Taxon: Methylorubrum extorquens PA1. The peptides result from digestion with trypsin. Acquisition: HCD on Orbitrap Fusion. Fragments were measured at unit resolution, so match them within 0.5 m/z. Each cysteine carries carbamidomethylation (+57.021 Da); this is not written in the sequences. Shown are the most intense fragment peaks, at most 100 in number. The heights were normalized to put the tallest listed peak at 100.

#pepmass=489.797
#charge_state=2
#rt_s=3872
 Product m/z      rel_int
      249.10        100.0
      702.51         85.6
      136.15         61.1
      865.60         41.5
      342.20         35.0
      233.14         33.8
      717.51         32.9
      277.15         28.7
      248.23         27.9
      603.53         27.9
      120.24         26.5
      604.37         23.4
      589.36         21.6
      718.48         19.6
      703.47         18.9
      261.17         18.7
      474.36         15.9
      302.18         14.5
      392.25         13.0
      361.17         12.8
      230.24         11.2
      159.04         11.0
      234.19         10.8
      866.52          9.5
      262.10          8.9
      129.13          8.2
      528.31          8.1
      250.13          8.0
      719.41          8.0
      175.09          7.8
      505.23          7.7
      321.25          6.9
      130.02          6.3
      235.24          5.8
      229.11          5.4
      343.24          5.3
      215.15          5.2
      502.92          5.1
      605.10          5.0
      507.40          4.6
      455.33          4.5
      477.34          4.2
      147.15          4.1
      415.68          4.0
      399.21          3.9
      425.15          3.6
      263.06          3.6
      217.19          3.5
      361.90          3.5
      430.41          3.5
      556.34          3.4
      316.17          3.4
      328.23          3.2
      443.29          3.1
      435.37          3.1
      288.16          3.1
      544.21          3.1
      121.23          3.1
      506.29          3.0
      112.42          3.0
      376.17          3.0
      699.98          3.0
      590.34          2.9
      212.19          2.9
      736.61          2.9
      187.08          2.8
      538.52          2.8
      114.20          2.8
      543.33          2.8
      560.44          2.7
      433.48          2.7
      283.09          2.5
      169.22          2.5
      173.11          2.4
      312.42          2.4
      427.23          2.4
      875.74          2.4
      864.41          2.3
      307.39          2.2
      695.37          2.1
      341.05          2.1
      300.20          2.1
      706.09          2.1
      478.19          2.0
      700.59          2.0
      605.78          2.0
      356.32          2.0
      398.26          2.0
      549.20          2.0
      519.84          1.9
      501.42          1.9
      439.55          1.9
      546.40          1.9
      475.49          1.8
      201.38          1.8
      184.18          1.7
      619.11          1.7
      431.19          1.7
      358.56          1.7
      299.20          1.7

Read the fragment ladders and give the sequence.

Precursor at m/z 489.797 and 2+, hence neutral mass 977.579 Da.

The y series goes from the C-terminus, and its starting value is water plus a proton (19.018):
y1 147.15: +128.13 = K/Q
y2 248.23: +101.08 = T
y3 361.17: +112.94 = L/I
y4 474.36: +113.19 = L/I
y5 589.36: +115.00 = D
y6 702.51: +113.15 = L/I
y7 865.60: +163.09 = Y
Gap between the last y ion and the whole peptide (MH+): 112.99 = L/I

Stepping through the b ions from the N-terminus, beginning from a proton (1.007):
b2 277.15: +276.14 = a gap that fits E + F, or E + M(+15.99), or L/I + Y (order open)
b4 505.23: +228.08 = a gap that fits D + L/I, or E + V, or M + P, or N + N (order open)

The matched peptide reads IYLDIITK and has a calculated mass of 977.580 Da. The mass differences alone cannot distinguish L from I or K from Q.

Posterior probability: 99%
Peak assignments:
y1-H2O	129.13
imm(Y)	136.15
y1	147.15
y2-H2O	230.24
y2	248.23
a2	249.10
b2	277.15
y3	361.17
y4	474.36
y4 isotope	475.49
a4	477.34
b4	505.23
b4 isotope	506.29
y5	589.36
y6	702.51
y6 isotope	703.47
y7	865.60
y7 isotope	866.52